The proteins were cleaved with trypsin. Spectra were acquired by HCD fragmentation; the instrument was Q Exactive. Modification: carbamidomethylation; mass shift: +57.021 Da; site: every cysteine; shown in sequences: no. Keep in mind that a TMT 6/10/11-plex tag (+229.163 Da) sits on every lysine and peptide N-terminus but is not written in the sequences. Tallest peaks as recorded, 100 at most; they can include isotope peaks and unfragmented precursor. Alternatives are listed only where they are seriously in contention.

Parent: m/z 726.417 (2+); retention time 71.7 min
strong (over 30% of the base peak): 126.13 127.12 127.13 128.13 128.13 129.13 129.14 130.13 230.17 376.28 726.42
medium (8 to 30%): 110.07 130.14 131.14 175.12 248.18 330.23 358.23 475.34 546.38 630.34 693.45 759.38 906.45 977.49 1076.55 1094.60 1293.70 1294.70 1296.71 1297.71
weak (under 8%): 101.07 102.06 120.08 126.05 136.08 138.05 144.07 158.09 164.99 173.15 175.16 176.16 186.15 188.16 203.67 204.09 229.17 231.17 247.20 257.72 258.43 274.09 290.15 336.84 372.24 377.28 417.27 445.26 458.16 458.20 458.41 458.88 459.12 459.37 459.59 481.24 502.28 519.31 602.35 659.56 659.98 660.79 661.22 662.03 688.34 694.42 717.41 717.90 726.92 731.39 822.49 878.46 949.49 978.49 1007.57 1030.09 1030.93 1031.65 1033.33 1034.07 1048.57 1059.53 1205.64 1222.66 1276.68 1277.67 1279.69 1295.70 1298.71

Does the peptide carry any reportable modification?
Nope.

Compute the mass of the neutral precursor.
1450.819 Da. Working: subtract the proton mass 1.00728 from the m/z, then multiply by 2.

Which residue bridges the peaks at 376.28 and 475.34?
Gap 99.06: valine (V), residue mass 99.07.

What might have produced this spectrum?
QSGQEFAVK
Confidence: very strong, 99%

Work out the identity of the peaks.
376.28  y1
475.34  y2
546.38  y3
693.45  y4
822.49  y5
1007.57  y7
1094.60  y8
358.23  b1
445.26  b2
502.28  b3
630.34  b4
759.38  b5
906.45  b6
977.49  b7
1076.55  b8
1059.53  b8-NH3
330.23  a1
417.27  a2
602.35  a4
731.39  a5
878.46  a6
949.49  a7
1048.57  a8
717.41  parent-H2O++
717.90  parent-NH3++
726.42  parent++
101.07  imm Q
102.06  imm E
120.08  imm F
230.17  intact tag
126.13  tag reporter
127.12  tag reporter
127.13  tag reporter
128.13  tag reporter
128.13  tag reporter
129.13  tag reporter
129.14  tag reporter
130.13  tag reporter
130.14  tag reporter
131.14  tag reporter
231.17  intact tag iso1
377.28  y1 iso1
726.92  parent++ iso1
978.49  b7 iso1

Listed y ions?
y1, y2, y3, y4, y5, y7 and y8.

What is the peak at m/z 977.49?
The peak at m/z 977.49 belongs to b7, i.e. the first 7 residues (QSGQEFA), charge 1+.

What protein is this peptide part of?
Ribosomal protein S6 kinase alpha-4 (Rps6ka4, Q9Z2B9), residues 432 to 440.